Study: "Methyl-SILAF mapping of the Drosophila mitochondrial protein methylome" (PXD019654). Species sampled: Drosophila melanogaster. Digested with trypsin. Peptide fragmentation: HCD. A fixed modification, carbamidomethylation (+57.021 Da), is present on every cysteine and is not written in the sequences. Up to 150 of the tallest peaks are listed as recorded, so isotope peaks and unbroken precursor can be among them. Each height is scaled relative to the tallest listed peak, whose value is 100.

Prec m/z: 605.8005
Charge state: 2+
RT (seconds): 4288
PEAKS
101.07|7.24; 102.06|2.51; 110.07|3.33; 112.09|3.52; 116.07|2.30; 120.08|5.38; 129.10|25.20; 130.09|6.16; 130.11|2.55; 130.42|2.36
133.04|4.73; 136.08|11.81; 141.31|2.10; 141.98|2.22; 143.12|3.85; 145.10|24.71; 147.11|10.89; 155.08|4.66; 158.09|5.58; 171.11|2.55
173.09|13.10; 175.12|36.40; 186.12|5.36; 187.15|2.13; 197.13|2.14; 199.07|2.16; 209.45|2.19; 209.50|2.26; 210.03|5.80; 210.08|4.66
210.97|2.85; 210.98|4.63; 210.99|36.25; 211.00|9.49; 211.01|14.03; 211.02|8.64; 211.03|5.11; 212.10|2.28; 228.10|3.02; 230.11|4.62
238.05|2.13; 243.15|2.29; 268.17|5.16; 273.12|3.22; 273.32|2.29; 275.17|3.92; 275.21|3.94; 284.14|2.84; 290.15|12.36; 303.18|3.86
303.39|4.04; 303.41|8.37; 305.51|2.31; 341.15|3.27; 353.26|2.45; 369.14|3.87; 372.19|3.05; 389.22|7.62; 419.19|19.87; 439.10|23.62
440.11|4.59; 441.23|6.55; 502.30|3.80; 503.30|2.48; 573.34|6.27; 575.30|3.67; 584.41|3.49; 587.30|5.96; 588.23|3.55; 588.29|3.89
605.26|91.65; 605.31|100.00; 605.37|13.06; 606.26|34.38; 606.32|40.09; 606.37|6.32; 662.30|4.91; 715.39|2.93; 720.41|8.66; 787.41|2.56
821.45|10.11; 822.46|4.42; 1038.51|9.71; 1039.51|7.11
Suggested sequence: TAGCTFALNQK - 0.99
Calculated monoisotopic mass: 1209.5812 Da
Mass error: +4.3 ppm
Share of listed intensity explained: 22%
Bond coverage: 9 of 10
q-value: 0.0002
From protein: Microsomal triacylglycerol transfer protein (Mtp, Q9VIH3)
Position in protein: 864-874
Organism: Drosophila melanogaster
Explained peaks: 147.11 = y1 | 275.17 = y2 | 389.22 = y3 | 502.30 = y4 | 573.34 = y5 | 720.41 = y6 | 821.45 = y7 | 1038.51 = y9 | 173.09 = b2 | 230.11 = b3 | 129.10 = y1-18 | 130.09 = y1-17 | 372.19 = y3-17 | 155.08 = b2-18 | 212.10 = b3-18 | 145.10 = a2 | 101.07 = immonium Q | 120.08 = immonium F | 133.04 = immonium C(cam) | 130.11 = y1-18 M+1 | 503.30 = y4 M+1 | 822.46 = y7 M+1 | 1039.51 = y9 M+1